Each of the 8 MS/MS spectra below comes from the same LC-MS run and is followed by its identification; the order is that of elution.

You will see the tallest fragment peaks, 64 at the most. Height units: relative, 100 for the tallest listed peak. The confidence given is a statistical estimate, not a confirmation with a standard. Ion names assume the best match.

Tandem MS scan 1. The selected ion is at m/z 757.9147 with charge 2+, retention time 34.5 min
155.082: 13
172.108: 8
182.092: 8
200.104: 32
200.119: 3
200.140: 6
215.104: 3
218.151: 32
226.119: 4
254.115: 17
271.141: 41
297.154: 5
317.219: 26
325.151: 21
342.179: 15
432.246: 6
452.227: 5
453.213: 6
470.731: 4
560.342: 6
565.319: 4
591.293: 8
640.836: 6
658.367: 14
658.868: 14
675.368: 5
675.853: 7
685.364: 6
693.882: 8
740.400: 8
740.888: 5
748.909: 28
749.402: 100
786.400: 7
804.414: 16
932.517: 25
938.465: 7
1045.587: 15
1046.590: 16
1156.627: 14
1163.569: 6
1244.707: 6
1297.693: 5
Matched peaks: 218.151 -> y2, 317.219 -> y3, 432.246 -> y4, 560.342 -> y5, 675.368 -> y6, 804.414 -> y7, 932.517 -> y8, 1045.587 -> y9, 1244.707 -> y11, 658.367 -> y12++, 693.882 -> y13++, 200.104 -> b2, 271.141 -> b3, 342.179 -> b4, 1297.693 -> b12, 200.140 -> y2-H2O, 786.400 -> y7-H2O, 1156.627 -> y10-NH3, 685.364 -> y13-NH3++, 182.092 -> b2-H2O, 254.115 -> b3-NH3, 325.151 -> b4-NH3, 452.227 -> b5-H2O, 453.213 -> b5-NH3, 565.319 -> b6-H2O, 938.465 -> b9-NH3, 591.293 -> b11-NH3++, 640.836 -> b12-NH3++, 675.853 -> b13-H2O++, 172.108 -> a2, 748.909 -> precursor-H2O++, 749.402 -> precursor-NH3++, 215.104 -> internal-DV, 658.868 -> y12++ M+1, 1046.590 -> y9 M+1
Call: QAAAQLKEDKDVAK (near certain)
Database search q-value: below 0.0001
Source protein: Large ribosomal subunit protein bL17 (rplQ, Q5LW31)
Location: 65-78
Order not shown by the fragments: A13-K14

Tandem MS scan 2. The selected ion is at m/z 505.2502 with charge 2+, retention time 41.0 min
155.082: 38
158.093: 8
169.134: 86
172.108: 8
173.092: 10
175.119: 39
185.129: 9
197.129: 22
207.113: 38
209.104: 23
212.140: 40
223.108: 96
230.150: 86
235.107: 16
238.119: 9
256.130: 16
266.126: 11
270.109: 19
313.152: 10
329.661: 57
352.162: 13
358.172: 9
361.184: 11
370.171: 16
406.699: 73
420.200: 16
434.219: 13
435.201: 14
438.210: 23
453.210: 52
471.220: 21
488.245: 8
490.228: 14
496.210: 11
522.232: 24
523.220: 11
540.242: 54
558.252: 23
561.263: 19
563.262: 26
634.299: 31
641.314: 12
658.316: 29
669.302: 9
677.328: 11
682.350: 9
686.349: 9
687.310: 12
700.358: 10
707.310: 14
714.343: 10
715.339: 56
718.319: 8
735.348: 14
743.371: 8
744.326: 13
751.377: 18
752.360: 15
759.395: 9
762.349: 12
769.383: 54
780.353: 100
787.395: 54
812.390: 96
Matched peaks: 223.108 -> y2, 780.353 -> y9, 230.150 -> b2, 700.358 -> b8, 787.395 -> b9, 762.349 -> y9-H2O, 212.140 -> b2-H2O, 682.350 -> b8-H2O, 769.383 -> b9-H2O, 759.395 -> a9, 238.119 -> internal-PGT-H2O, 256.130 -> internal-PGT, 313.152 -> internal-PGTG, 370.171 -> internal-PGTGG, 471.220 -> internal-PGTGGT
Call: TKPGTGGTSFG (very likely)
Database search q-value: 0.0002
Source protein: DUF1330 domain-containing protein (SPO2906, Q5LPE2)
Location: 133-143
Order not shown by the fragments: T1-K2, P3-T8, F10-G11
Further peaks fit a co-eluting peptide: AHGATPGDATAEQMR/3 at m/z 504.90, with 175.119 -> y1, 209.104 -> b2, 266.126 -> b3, 434.219 -> y3, 438.210 -> b5, 563.262 -> y4, 634.299 -> y5, 707.310 -> b8, 735.348 -> y6

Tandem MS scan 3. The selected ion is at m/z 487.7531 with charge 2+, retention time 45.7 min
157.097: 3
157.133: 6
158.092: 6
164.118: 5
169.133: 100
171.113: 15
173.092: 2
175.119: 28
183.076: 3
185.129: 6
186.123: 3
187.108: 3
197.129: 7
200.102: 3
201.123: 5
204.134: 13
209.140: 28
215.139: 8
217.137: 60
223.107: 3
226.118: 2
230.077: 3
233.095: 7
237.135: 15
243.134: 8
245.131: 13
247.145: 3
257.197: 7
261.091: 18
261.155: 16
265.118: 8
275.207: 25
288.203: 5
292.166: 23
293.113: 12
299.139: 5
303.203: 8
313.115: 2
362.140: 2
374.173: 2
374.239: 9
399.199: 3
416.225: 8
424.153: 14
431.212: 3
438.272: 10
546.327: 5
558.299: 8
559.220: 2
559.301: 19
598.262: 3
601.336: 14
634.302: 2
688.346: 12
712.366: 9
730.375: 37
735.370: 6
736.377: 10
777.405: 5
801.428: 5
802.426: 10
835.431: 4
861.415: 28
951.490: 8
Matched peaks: 275.207 -> y2, 438.272 -> y3, 601.336 -> y4, 730.375 -> y5, 861.415 -> y6, 431.212 -> y6++, 245.131 -> b2, 374.173 -> b3, 257.197 -> y2-H2O, 712.366 -> y5-H2O, 217.137 -> a2, 424.153 -> internal-MEY
Call: LMEYYKK (near certain)
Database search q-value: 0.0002
Source protein: Adenylate kinase (adk-1, Q5LW36)
Location: 172-178
Order not shown by the fragments: none

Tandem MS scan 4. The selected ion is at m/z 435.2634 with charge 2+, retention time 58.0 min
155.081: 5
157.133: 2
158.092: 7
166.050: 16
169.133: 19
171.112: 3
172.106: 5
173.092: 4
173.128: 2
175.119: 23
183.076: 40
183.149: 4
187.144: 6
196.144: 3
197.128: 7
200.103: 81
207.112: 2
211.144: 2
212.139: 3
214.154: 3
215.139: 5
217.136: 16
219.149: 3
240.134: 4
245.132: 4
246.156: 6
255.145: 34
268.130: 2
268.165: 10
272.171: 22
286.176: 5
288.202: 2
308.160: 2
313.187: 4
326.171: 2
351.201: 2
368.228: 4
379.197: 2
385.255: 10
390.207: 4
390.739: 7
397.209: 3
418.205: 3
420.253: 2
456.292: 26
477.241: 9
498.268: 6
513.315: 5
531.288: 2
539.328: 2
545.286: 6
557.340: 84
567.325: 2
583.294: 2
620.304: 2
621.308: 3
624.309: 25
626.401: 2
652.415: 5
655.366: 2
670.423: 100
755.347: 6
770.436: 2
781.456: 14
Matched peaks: 175.119 -> y1, 272.171 -> y2, 385.255 -> y3, 456.292 -> y4, 557.340 -> y5, 670.423 -> y6, 200.103 -> b2, 313.187 -> b3, 158.092 -> y1-NH3, 255.145 -> y2-NH3, 368.228 -> y3-NH3, 539.328 -> y5-H2O, 652.415 -> y6-H2O, 781.456 -> y7-NH3, 390.739 -> y7-H2O++, 183.076 -> b2-NH3, 397.209 -> b4-NH3, 172.106 -> a2, 155.081 -> internal-TA-H2O, 173.092 -> internal-TA, 183.149 -> internal-LP-CO, 187.144 -> internal-IT-CO, 197.128 -> internal-IT-H2O, 211.144 -> internal-LP, 215.139 -> internal-IT, 268.165 -> internal-ITA-H2O, 286.176 -> internal-ITA
Call: AQITALPR (near certain)
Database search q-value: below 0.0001
Source protein: D-lactate dehydrogenase (cytochrome) (SPO0634, Q5LVR6)
Location: 2-9
Order not shown by the fragments: A1-Q2
Further peaks fit a co-eluting peptide: IMFSSAGR/2 at m/z 434.72, with 245.132 -> b2, 390.207 -> y4, 477.241 -> y5, 624.309 -> y6, 755.347 -> y7

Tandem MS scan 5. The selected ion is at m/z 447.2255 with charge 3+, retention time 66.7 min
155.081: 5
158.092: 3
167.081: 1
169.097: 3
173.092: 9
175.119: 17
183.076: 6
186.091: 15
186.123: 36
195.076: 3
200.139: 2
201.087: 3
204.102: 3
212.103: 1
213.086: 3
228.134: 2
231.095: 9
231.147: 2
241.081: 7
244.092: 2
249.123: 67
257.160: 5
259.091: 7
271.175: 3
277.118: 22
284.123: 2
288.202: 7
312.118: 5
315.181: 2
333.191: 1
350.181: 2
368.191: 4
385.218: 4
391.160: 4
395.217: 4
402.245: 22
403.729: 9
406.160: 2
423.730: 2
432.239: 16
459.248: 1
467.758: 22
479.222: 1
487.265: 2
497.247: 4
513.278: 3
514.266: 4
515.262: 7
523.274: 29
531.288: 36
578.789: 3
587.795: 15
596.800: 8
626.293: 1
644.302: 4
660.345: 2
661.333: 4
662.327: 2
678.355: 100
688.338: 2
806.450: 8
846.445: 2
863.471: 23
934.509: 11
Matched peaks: 175.119 -> y1, 288.202 -> y2, 402.245 -> y3, 531.288 -> y4, 678.355 -> y5, 806.450 -> y6, 403.729 -> y6++, 863.471 -> y7, 432.239 -> y7++, 934.509 -> y8, 467.758 -> y8++, 596.800 -> y10++, 277.118 -> b2, 406.160 -> b3, 158.092 -> y1-NH3, 271.175 -> y2-NH3, 385.218 -> y3-NH3, 513.278 -> y4-H2O, 514.266 -> y4-NH3, 660.345 -> y5-H2O, 661.333 -> y5-NH3, 395.217 -> y6-NH3++, 846.445 -> y7-NH3, 423.730 -> y7-NH3++, 459.248 -> y8-NH3++, 523.274 -> y9-H2O++, 587.795 -> y10-H2O++, 644.302 -> b6-H2O, 249.123 -> a2, 173.092 -> internal-EA-CO, 183.076 -> internal-EA-H2O, 186.123 -> internal-GK, 200.139 -> internal-NL-CO, 201.087 -> internal-EA, 228.134 -> internal-NL, 231.095 -> internal-EE-CO, 241.081 -> internal-EE-H2O, 244.092 -> internal-EN, 257.160 -> internal-AGK, 259.091 -> internal-EE, 333.191 -> internal-GKF, 391.160 -> internal-FEN
Call: FEEAGKFENLR (near certain)
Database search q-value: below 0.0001
Source protein: TRAP transporter solute receptor, TAXI family (SPO2187, Q5LRE3)
Location: 112-122
Order not shown by the fragments: none

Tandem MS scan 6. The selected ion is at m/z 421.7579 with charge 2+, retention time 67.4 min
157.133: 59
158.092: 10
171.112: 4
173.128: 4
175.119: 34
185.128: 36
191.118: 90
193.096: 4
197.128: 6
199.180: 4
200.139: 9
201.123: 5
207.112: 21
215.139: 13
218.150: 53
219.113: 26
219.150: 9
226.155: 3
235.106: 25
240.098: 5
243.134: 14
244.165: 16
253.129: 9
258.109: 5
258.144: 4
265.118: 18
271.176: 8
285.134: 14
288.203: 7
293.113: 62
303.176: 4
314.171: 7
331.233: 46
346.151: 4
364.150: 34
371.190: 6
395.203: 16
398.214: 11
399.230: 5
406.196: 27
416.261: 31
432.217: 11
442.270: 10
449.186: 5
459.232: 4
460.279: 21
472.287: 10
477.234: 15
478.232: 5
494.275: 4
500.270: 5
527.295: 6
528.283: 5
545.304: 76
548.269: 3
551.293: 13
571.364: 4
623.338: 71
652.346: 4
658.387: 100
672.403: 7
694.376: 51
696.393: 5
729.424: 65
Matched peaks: 175.119 -> y1, 288.203 -> y2, 416.261 -> y3, 545.304 -> y4, 658.387 -> y5, 729.424 -> y6, 185.128 -> b2, 158.092 -> y1-NH3, 271.176 -> y2-NH3, 399.230 -> y3-NH3, 527.295 -> y4-H2O, 157.133 -> a2, 314.171 -> internal-AIE, 371.190 -> internal-IEQ
Call: LAIEQIR (near certain)
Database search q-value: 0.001
Source protein: AsmA family protein (SPO0945, Q5LUV7)
Location: 33-39
Order not shown by the fragments: none
Further peaks fit a co-eluting peptide: FAYELAK/2 at m/z 421.23, with 218.150 -> y2, 219.113 -> b2, 331.233 -> y3, 460.279 -> y4, 623.338 -> y5, 694.376 -> y6

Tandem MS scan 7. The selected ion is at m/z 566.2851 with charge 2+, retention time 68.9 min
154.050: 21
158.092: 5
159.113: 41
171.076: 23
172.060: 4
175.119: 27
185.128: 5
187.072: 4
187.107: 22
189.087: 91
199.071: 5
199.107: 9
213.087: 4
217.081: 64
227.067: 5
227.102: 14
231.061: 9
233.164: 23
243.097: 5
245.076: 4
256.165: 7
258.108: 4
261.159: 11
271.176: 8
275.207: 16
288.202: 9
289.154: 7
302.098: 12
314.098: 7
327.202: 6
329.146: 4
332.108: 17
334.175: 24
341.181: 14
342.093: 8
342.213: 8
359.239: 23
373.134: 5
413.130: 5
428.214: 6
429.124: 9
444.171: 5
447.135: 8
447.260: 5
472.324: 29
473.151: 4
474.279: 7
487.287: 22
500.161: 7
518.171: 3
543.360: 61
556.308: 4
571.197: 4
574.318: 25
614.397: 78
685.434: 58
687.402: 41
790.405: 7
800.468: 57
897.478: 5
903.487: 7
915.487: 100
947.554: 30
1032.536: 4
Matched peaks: 175.119 -> y1, 288.202 -> y2, 359.239 -> y3, 472.324 -> y4, 543.360 -> y5, 614.397 -> y6, 685.434 -> y7, 800.468 -> y8, 915.487 -> y9, 217.081 -> b2, 332.108 -> b3, 447.135 -> b4, 518.171 -> b5, 158.092 -> y1-NH3, 271.176 -> y2-NH3, 342.213 -> y3-NH3, 897.478 -> y9-H2O, 199.071 -> b2-H2O, 314.098 -> b3-H2O, 429.124 -> b4-H2O, 500.161 -> b5-H2O, 571.197 -> b6-H2O, 189.087 -> a2, 185.128 -> internal-AL, 187.072 -> internal-DA, 227.067 -> internal-ED-H2O, 231.061 -> internal-DD, 245.076 -> internal-ED, 256.165 -> internal-AAL, 258.108 -> internal-DAA, 302.098 -> internal-DDA, 327.202 -> internal-AAAL, 329.146 -> internal-DAAA, 373.134 -> internal-DDAA
Call: SEDDAAALALR (near certain)
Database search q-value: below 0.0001
Source protein: Type I secretion outer membrane protein, TolC family (SPO1240, Q5LU19)
Location: 241-251
Order not shown by the fragments: S1-E2

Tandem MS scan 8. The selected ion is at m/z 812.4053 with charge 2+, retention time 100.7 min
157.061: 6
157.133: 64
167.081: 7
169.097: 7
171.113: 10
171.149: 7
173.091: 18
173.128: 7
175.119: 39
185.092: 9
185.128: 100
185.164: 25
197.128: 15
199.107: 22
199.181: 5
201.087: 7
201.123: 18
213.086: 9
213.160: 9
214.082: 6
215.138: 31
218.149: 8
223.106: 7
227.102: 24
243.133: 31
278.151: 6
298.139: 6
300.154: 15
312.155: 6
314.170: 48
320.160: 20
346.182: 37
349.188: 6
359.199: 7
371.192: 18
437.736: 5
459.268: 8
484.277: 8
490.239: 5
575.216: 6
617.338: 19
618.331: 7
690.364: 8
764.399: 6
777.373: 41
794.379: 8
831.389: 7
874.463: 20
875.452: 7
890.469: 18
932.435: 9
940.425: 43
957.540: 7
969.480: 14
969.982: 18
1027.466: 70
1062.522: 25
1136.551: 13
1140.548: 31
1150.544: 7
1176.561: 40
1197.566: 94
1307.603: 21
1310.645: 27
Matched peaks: 175.119 -> y1, 346.182 -> y4, 459.268 -> y5, 617.338 -> y7, 777.373 -> y8, 940.425 -> y9, 1027.466 -> y10, 1140.548 -> y11, 1197.566 -> y12, 1310.645 -> y13, 185.128 -> b2, 314.170 -> b3, 484.277 -> b5, 157.133 -> a2, 171.113 -> internal-IG, 173.128 -> internal-LS-CO, 201.123 -> internal-LS, 215.138 -> internal-LE-CO, 243.133 -> internal-LE, 300.154 -> internal-EIG
Call: ALEIGLSYC[Carbamidomethyl]SAIGGGR (very likely)
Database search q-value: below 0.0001
Source protein: Ketol-acid reductoisomerase (NADP(+)) (ilvC, Q5LTP7)
Location: 161-176
Order not shown by the fragments: A1-L2, S10-A11

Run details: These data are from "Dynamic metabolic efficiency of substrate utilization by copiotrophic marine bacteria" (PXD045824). The study covers Alteromonas macleodii and Ruegeria pomeroyi DSS-3. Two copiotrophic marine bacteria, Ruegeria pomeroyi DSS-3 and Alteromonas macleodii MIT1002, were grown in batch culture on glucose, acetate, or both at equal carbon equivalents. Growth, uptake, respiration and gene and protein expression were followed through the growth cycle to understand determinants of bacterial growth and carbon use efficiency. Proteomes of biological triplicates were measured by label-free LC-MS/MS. For digestion, trypsin was used. Instrument of acquisition: Orbitrap Fusion.